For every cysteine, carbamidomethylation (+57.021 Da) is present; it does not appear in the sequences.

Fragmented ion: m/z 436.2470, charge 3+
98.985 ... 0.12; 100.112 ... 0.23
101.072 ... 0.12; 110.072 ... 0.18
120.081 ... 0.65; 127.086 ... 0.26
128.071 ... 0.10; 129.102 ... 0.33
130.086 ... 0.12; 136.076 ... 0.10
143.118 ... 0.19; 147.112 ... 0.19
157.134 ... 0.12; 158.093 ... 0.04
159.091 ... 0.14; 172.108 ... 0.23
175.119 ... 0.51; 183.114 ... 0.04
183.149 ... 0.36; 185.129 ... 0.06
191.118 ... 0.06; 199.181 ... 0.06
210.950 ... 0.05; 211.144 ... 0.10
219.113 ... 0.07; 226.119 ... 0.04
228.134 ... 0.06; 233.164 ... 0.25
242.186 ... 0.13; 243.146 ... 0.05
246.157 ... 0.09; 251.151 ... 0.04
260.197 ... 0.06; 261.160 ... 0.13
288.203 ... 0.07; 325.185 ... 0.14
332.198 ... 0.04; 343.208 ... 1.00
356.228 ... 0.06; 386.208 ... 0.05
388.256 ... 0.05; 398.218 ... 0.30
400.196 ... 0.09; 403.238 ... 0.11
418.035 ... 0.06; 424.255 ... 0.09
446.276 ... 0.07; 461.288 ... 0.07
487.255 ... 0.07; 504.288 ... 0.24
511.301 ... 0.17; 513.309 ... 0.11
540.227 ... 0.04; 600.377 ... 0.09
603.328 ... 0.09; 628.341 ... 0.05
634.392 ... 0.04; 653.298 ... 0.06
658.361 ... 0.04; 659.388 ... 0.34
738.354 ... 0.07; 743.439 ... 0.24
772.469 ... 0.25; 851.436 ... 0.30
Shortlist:
#1 LFHLPADGIPAR [secure, 99%]
Theoretical neutral mass: 1305.7194 Da; Precursor mass error: -0.1 ppm; Intensity explained: 47%; Bonds covered: 9 of 11; Precursor neutral mass: 1305.719 Da
Interpreted peaks: 110.07 = imm. H; 120.08 = imm. F; 158.09 = y(1)-NH3; 172.11 = y(3)++; 175.12 = y(1); 183.15 = internal LP-CO; 211.14 = internal LP; 233.16 = a(2); 243.15 = b(2)-H2O; 246.16 = y(2); 251.15 = internal HL; 261.16 = b(2); 343.21 = y(3); 398.22 = b(3); 511.30 = b(4); 513.31 = y(5); 628.34 = y(6); 851.44 = b(8)

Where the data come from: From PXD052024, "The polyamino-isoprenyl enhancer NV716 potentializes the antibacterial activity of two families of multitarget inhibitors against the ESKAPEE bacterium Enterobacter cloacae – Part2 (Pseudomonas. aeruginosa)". The specimen is from Pseudomonas aeruginosa BWHPSA046. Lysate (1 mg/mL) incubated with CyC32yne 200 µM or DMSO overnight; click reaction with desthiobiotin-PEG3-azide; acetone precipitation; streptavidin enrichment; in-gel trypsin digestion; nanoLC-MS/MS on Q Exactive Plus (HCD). The proteins had been digested by trypsin. Mass spectrometer: Q Exactive Plus. Note that fragments of known charge are reported as if singly charged.